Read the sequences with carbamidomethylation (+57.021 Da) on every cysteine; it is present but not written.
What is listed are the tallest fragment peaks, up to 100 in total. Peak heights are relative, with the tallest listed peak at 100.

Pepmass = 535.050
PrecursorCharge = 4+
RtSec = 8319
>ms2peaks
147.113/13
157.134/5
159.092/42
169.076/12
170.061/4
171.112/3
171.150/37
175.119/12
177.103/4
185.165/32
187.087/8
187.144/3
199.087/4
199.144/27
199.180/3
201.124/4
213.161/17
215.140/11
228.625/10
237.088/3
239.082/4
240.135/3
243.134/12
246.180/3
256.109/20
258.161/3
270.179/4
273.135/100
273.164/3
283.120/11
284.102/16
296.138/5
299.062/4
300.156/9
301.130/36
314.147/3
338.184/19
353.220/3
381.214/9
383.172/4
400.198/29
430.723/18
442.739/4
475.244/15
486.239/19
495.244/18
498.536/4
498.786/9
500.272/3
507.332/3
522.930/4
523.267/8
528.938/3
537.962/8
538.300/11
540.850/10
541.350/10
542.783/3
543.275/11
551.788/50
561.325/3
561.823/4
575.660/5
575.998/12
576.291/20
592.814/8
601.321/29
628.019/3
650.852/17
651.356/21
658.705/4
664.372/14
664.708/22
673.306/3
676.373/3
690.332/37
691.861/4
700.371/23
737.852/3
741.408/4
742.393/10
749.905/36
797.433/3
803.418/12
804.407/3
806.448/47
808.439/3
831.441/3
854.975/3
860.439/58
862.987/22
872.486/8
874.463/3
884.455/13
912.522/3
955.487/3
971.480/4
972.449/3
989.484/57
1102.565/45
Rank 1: GAQGVILVYDVTRRDTFVK
How sure: 0.90
Next best: none found
PTMs: none | Formula: C96H157N27O28 | Explained intensity: 15% | Bonds covered: 8 of 18 | Protein match: Ras-related protein Rab-18 (Rab18, P35293) | Residues: 80-98 | Order not fixed by the main ion series: G1-G4, Y9-D10, V11-F17
Peak identities: y1 at 147.113, y2 at 246.180, b4-H2O at 296.138, b4 at 314.147, y12^3+ at 500.272, y13^3+ at 537.962, y13^3+ 13C at 538.300, y9^2+ at 561.325, y9^2+ 13C at 561.823, y14^3+ at 575.660, y11-NH3^2+ at 691.861, y11^2+ at 700.371, y12^2+ at 749.905, y13-H2O^2+ at 797.433, y13^2+ at 806.448, y14^2+ at 862.987, y15^2+ at 912.522
Likely also present: NWVVLEGLNTHYR, charge 3, m/z 534.28; its peaks: y1 at 175.119, b2 at 301.130, y2 at 338.184, b3 at 400.198, y3 at 475.244, y4 at 576.291, y5 at 690.332, y6 at 803.418, y7 at 860.439, y8 at 989.484, y9 at 1102.565

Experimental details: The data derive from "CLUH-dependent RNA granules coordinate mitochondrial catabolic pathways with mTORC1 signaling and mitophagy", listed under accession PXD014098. The origin of the sample is Mus musculus. Experimental condition: material: primary hepatocytes; genotype: liver-specific Cluh knockout. Proteins were subjected to digestion with trypsin. The fragmentation method was HCD, and the measurements were made on Q Exactive.